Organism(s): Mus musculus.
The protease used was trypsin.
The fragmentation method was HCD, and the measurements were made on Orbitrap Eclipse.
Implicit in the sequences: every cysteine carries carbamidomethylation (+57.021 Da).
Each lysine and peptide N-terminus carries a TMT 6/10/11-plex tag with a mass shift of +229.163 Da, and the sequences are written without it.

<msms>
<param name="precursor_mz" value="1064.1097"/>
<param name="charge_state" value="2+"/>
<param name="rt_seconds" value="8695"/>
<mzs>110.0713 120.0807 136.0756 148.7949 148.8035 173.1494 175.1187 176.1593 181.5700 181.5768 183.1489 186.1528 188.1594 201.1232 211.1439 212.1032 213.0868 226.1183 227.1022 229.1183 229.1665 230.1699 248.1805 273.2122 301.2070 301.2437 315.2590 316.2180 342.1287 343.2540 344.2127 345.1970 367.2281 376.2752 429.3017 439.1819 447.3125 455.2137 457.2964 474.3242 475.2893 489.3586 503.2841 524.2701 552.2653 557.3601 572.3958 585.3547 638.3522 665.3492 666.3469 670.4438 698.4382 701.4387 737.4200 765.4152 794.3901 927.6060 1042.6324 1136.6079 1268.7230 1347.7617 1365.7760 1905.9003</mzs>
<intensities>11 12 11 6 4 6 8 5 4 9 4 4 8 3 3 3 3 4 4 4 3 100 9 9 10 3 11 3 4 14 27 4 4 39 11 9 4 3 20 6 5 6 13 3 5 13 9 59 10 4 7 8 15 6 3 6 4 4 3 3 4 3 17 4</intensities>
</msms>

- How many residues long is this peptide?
  Length: 14 residues.

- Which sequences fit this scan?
    NLQIPPEDLIEM[Oxidation]LK, 0.99

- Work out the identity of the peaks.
  tag ion (230.1699), b3 (585.3547), y1 (376.2752), b1 (344.2127), b2 (457.2964), y10-CH4SO (1365.7760), b4 (698.4382), a3 (557.3601), a2 (429.3017), y3-CH4SO (572.3958), internal PPED (439.1819), a4 (670.4438), y2 (489.3586), y4-CH4SO (701.4387), internal PPEDL (552.2653), internal PPEDLI (665.3492), internal PED (342.1287), y6-CH4SO (927.6060), y9-CH4SO (1268.7230), y7-CH4SO (1042.6324), a1 (316.2180), internal PEDL (455.2137), b8 (1136.6079)